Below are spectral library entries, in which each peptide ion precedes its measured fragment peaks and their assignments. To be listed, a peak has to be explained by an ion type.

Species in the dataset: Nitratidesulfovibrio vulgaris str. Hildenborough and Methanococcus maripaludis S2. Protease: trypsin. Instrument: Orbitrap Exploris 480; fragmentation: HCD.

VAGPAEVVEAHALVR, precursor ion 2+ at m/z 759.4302
894.520 999 y8; 674.375 752 y13++; 993.588 671 y9
795.451 599 y7; 645.864 461 y12++; 1122.636 382 y10
666.408 309 y6; 595.371 244 y5; 709.894 227 y14++
525.268 215 b6; 1193.675 168 y11; 175.120 161 y1
213.161 157 int. LV; 185.166 153 int. LV-CO; 355.162 139 int. GPAE
458.310 137 y4; 624.337 136 b7; 750.425 126 precursor-H2O++
226.119 124 int. AGP; 298.140 121 int. PAE; 397.210 119 int. PAEV
1347.744 114 y13; 297.157 88 int. AGPA; 561.819 81 y10++
750.913 79 precursor-NH3++; 171.113 76 b2; 143.118 73 a2
387.272 71 y3; 155.082 69 int. GP; 228.135 69 b3
1290.719 67 y12; 507.258 66 b6-H2O; 169.098 60 int. PA
553.305 58 y10-NH3++; 368.232 56 a5; 597.335 55 y11++
110.072 50 imm H; 274.189 50 y2; 665.372 49 y13-H2O++
396.227 46 b5; 127.087 45 int. GP-CO; 723.409 44 b8
Reliability: almost certain